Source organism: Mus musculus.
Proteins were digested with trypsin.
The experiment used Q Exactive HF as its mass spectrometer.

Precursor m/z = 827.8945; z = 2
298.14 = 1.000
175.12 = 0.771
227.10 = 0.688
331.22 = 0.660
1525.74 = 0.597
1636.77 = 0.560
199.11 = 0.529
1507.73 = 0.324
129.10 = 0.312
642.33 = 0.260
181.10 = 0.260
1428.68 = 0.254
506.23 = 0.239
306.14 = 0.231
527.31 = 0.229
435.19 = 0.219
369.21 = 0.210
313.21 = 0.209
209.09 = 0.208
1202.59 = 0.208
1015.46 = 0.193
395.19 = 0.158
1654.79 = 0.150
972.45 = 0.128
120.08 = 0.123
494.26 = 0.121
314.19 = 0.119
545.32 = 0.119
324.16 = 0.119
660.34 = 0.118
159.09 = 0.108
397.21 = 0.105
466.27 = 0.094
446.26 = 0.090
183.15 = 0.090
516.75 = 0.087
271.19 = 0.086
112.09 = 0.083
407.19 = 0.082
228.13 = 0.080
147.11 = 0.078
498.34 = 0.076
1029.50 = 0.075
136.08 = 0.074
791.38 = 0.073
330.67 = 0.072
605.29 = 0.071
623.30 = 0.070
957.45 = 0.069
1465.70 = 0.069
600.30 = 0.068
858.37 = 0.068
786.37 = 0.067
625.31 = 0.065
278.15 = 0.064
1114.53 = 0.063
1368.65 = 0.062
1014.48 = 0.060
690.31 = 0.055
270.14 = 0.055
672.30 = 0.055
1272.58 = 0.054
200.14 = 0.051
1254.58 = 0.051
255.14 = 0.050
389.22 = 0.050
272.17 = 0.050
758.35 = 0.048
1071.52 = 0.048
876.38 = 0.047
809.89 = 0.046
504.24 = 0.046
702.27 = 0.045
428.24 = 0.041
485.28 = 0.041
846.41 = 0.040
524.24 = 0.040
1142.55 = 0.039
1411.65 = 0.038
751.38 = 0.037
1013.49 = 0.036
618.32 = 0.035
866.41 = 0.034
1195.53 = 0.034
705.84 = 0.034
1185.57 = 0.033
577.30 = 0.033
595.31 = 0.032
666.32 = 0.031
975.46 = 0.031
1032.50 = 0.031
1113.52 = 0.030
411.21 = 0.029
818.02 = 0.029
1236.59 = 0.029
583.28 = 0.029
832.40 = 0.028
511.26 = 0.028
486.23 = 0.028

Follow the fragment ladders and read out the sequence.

The neutral mass of the precursor (m/z 827.8945, 2+) is 1653.774 Da.

y series | from C-terminus | start H2O + H+ (19.018):
y1 175.12: +156.10 = R
y2 331.22: +156.10 = R
y4 545.32: +214.10 = perhaps D + V (order unknown)
y5 660.34: +115.02 = D
y 846.41: +186.07 = perhaps W, or A + D, or E + G (order unknown)
y 1202.59: +356.18 = a gap, not read here
y 1428.68: +226.09 = perhaps E + P (order unknown)
y 1525.74: +97.06 = P
Remaining mass between the last y ion and MH+: 129.04 = E

Here is the b series, read from the N-terminus and starting from a proton (1.007):
b2 227.10: +226.09 = perhaps E + P (order unknown)
b3 324.16: +97.06 = P
b5 524.24: +200.08 = perhaps A + E (order unknown)
b6 623.30: +99.06 = V

b 324.16 plus y 1202.59 differs from the neutral mass plus two protons by 129.04 = E
b 524.24 plus y 1202.59 differs from the neutral mass plus two protons by 71.04 = A
b 623.30 plus y 846.41 differs from the neutral mass plus two protons by 186.08 = W

From these steps alone: EPPEAVW[186.07 Da]D[214.10 Da]RR.

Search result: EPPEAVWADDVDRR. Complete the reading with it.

186.07: AD, 186.064 by calculation
214.10: VD, 214.095 by calculation
Total: 1653.775 Da calculated, 1653.774 Da from the precursor.

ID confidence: 0.99
Fragment ions: 112.09 -> immonium R-NH3, 159.09 -> immonium W, 175.12 -> y1, 199.11 -> a2, 209.09 -> b2-H2O, 227.10 -> b2, 298.14 -> internal PEA, 306.14 -> b3-H2O, 313.21 -> y2-H2O, 314.19 -> y2-NH3, 324.16 -> b3, 331.22 -> y2, 395.19 -> internal PPEA, 397.21 -> internal PEAV, 435.19 -> b4-H2O, 486.23 -> internal EAVW, 506.23 -> b5-H2O, 516.75 -> y8²⁺, 524.24 -> b5, 527.31 -> y4-H2O, 545.32 -> y4, 583.28 -> internal PEAVW, 595.31 -> a6, 605.29 -> b6-H2O, 623.30 -> b6, 642.33 -> y5-H2O, 660.34 -> y5, 666.32 -> y11²⁺, 705.84 -> y12-H2O²⁺, 758.35 -> y6-NH3, 791.38 -> b7-H2O, 846.41 -> y7, 1014.48 -> y8-H2O, 1015.46 -> y8-NH3, 1114.53 -> y9-NH3, 1185.57 -> y10-NH3, 1202.59 -> y10, 1428.68 -> y12, 1507.73 -> y13-H2O, 1525.74 -> y13